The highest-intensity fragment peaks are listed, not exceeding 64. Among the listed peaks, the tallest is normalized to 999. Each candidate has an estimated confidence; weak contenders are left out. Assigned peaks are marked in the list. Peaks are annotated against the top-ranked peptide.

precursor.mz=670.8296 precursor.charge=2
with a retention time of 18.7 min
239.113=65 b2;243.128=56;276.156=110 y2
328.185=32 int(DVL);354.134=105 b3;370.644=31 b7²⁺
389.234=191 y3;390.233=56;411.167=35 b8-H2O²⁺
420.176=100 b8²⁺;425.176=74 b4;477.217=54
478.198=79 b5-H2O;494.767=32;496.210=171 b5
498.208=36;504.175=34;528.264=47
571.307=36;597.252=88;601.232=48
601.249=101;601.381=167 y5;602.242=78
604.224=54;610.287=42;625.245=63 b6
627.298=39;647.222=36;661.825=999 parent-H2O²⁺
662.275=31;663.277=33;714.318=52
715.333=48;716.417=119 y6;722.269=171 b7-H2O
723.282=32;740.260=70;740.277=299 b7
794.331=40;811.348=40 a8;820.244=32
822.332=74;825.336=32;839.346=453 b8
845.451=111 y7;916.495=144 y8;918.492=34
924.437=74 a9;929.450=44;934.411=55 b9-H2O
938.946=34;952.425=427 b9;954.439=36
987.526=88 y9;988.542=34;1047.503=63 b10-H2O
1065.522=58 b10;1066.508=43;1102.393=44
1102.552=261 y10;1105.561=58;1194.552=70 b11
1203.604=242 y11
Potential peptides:
  HTDAAEDVLLEK (prob. 0.99)
Modifications: none | Formula: C57H93N15O22 | Precursor mass error: -12.9 ppm | Bond coverage: 11 of 11 | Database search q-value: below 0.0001 | Neutral mass: 1339.645 Da | Residues the ladder does not order: none

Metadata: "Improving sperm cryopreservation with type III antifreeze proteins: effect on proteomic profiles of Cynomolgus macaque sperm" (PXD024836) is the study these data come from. The sample: organism: Macaca fascicularis; material: sperm. Digest: trypsin. What were the spectra measured on? timsTOF Pro.